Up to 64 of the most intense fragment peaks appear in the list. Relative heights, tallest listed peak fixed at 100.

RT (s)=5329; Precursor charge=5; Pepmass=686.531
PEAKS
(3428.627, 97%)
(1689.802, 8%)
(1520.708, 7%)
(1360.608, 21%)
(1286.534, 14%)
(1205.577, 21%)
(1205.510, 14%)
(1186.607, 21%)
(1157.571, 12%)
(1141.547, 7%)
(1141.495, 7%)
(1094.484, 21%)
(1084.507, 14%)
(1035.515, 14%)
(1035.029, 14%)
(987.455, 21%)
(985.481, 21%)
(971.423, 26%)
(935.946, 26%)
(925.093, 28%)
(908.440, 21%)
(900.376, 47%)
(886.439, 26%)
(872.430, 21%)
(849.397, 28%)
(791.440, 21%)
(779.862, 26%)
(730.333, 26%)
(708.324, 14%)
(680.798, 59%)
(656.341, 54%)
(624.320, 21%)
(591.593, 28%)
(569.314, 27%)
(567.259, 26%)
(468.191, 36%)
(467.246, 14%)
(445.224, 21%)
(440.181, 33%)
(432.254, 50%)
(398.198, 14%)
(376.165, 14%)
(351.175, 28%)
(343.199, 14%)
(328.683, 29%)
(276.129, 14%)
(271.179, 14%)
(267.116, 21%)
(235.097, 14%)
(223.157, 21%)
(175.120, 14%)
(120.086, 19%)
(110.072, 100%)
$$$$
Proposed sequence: SENHVFADAIGHHIQ[Deamidated]NVVVHEGEHDSHGSIR (0.60) or SENHVFADAIGHHIQNVVVHEGEHDSHGSIR via the M+1 peak (0.20) or SENHVFADAIGHHIQN[Deamidated]VVVHEGEHDSHGSIR (0.15)
From protein: AT4G23670 protein (At4g23670, Q9SUR0)
Measured neutral mass: 3427.619 Da
Annotation under the best match: 110.072: imm. H | 175.120: y1 | 271.179: y2-17 | 328.683: y6(2+) | 351.175: NHV internal | 432.254: y4 | 468.191: b4 | 567.259: b5 | 569.314: y5 | 656.341: y6 | 680.798: y12(2+) | 708.324: b13(2+) | 730.333: y13(2+) | 779.862: y14(2+) | 886.439: y16(2+) | 900.376: b8 | 908.440: y8 | 925.093: b25(3+) | 935.946: b17(2+) | 971.423: b9 | 985.481: b18(2+) | 1035.029: b19(2+) | 1084.507: b10 | 1094.484: y10 | 1141.547: b11 | 1205.510: y11-18 | 1360.608: y12 | 3428.627: precursor

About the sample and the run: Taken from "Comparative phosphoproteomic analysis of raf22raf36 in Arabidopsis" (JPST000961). The origin of the sample is Arabidopsis thaliana. The proteins were cleaved with trypsin. What were the spectra measured on? TripleTOF 5600.